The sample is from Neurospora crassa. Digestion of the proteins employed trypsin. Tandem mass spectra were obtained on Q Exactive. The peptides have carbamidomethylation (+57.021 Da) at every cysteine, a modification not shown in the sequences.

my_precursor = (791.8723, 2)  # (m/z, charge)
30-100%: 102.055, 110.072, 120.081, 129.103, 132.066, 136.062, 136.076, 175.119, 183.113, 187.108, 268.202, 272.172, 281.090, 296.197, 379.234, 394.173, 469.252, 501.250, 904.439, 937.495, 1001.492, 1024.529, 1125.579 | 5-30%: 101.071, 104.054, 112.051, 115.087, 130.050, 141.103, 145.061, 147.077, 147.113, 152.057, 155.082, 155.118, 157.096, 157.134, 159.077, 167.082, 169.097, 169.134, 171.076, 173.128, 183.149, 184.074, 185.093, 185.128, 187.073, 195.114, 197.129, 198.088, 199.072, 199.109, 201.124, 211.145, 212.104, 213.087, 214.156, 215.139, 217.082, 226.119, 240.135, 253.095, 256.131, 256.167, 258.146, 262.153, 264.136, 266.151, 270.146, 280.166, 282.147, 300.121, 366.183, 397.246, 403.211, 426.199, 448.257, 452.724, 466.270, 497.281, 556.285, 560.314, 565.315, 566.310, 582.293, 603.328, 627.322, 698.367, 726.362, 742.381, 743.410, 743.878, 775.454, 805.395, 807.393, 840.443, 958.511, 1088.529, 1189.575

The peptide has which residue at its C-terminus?
R, arginine.

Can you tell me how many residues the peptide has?
The peptide is 14 residues long.

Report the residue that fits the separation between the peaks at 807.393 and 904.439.
The distance between the peaks is 97.046, which fits the residue mass of proline (P), 97.053.

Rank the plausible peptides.
S[Phospho]LLTSPPSGM[Oxidation]LPMR
Estimated confidence: fairly high, 95%

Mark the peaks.
175.12 [y1]; 403.21 [y3]; 807.39 [y7]; 904.44 [y8]; 452.72 [y8++]; 1001.49 [y9]; 501.25 [y9++]; 1088.53 [y10]; 1189.58 [y11]; 281.09 [b2]; 394.17 [b3]; 840.44 [y8-CH4SO]; 937.50 [y9-CH4SO]; 469.25 [y9-CH4SO++]; 1024.53 [y10-CH4SO]; 1125.58 [y11-CH4SO]; 183.11 [b2-H3PO4]; 296.20 [b3-H3PO4]; 397.25 [b4-H3PO4]; 253.10 [a2]; 366.18 [a3]; 264.14 [internal-SPP-H2O]; 282.15 [internal-SPP]; 104.05 [imm. M]

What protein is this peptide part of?
PUM-HD domain-containing protein (NCU16560, V5IR29), residues 160 to 173.

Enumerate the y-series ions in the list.
y1, y3, y7, y8, y9, y10 and y11.

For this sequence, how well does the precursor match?
The deviation from the calculated m/z of 791.8721 is +0.3 ppm.

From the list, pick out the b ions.
b2 and b3.